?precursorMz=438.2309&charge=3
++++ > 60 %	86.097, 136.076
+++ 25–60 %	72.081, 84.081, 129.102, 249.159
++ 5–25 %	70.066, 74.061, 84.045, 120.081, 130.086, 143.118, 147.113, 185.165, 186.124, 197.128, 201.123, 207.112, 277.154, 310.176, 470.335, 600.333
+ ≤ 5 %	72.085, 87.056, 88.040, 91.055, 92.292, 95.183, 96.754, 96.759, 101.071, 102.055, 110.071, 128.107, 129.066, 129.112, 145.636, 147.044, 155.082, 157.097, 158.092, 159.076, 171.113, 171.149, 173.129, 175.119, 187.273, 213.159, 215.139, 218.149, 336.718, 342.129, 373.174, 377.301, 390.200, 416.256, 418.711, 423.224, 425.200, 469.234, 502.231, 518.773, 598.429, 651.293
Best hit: YLVTGKPEDYK
ID confidence: near certain, 99%
Chemical formula: C61H93N13O19 | Monoisotopic mass: 1311.6711 Da | Precursor mass error: -0.2 ppm | Matched intensity: 83% | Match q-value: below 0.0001 | Order not fixed by the main ion series: Y1-L2, P7-E8
Peak identities:
147.113  y1
74.061  y1²⁺
310.176  y2
425.200  y3
651.293  y5
390.200  y6²⁺
418.711  y7²⁺
469.234  y8²⁺
518.773  y9²⁺
277.154  b2
129.102  y1-H2O
130.086  y1-NH3
249.159  a2
159.076  internal TG
173.129  internal VT-CO
185.165  internal LV-CO
186.124  internal GK
201.123  internal VT
213.159  internal LV
342.129  internal PED
70.066  immonium P
72.081  immonium V
84.045  immonium E-H2O
84.081  immonium K-NH3
86.097  immonium L/I
88.040  immonium D
102.055  immonium E
136.076  immonium Y

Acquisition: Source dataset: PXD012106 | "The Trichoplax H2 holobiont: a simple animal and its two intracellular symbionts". The sample was obtained from Trichoplax sp. H2. Sample conditions: material: whole animals. Proteins were subjected to digestion with trypsin. Which instrument and fragmentation? Q Exactive and HCD.